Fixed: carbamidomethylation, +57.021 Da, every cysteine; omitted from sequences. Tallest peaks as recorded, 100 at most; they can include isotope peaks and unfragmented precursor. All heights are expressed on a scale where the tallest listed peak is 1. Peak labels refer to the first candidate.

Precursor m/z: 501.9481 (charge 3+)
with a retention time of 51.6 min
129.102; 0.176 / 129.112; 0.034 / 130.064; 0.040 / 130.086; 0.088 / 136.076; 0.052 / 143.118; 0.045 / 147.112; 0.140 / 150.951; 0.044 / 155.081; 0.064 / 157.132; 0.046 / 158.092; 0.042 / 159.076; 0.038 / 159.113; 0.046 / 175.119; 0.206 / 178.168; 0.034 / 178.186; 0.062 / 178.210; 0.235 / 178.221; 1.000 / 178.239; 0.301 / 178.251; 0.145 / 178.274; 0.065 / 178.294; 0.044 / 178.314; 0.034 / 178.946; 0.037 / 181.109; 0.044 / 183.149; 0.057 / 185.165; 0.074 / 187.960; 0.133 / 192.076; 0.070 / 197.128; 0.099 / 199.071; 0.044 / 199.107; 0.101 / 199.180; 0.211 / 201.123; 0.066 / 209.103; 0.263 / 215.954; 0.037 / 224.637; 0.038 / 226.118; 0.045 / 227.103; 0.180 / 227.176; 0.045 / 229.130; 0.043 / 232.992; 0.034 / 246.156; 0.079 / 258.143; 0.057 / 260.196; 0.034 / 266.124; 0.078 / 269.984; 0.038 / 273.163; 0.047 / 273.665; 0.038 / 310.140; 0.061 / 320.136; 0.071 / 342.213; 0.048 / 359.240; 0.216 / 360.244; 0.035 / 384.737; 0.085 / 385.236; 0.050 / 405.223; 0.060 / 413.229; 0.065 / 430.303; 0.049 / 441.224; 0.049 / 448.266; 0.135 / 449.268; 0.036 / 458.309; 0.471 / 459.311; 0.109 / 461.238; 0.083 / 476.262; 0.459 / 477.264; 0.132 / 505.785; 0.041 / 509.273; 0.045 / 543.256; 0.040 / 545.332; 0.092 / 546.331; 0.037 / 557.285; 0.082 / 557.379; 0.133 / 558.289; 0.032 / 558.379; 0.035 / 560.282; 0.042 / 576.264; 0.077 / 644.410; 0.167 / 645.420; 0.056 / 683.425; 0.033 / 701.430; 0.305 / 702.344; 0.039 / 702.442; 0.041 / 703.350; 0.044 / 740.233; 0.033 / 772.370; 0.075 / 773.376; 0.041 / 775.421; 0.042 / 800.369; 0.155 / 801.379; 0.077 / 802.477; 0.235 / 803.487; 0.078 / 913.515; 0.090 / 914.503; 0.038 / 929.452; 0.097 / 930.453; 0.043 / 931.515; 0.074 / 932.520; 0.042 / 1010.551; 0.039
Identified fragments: 175.12 [y1 +R] | 246.16 [y2 +A] | 359.24 [y3 +I] | 458.31 [y4 +V] | 557.38 [y5 +V] | 644.41 [y6 +S] | 701.43 [y7 +G] | 802.48 [y8 +T] | 931.52 [y9 +E] | 209.10 [b2 +AH] | 266.12 [b3 +G] | 476.26 [b5 +PI] | 158.09 [y1-NH3] | 229.13 [y2-NH3] | 342.21 [y3-NH3] | 683.43 [y7-H2O] | 913.52 [y9-H2O] | 914.50 [y9-NH3] | 505.79 [y10-H2O 2+] | 929.45 [b10-H2O] | 181.11 [a2] | 448.27 [a5] | 405.22 [internal HGPI] | 360.24 [y3 iso1] | 449.27 [a5 iso1] | 459.31 [y4 iso1] | 477.26 [b5 iso1] | 558.38 [y5 iso1] | 803.49 [y8 iso1] | 930.45 [b10-H2O iso1] | 932.52 [y9 iso1]
Rank 1: AHGPIPETGSVVIAR
Estimated confidence: 0.99
Monoisotopic mass: 1502.8205 Da
Precursor mass error: +1.3 ppm
Matched intensity: 40%
Observed mass: 1502.822 Da
Order taken from the database: A1-H2, P4-I5

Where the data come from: Source organism: Arabidopsis thaliana. Cleavage enzyme: trypsin. The fragments were produced by HCD.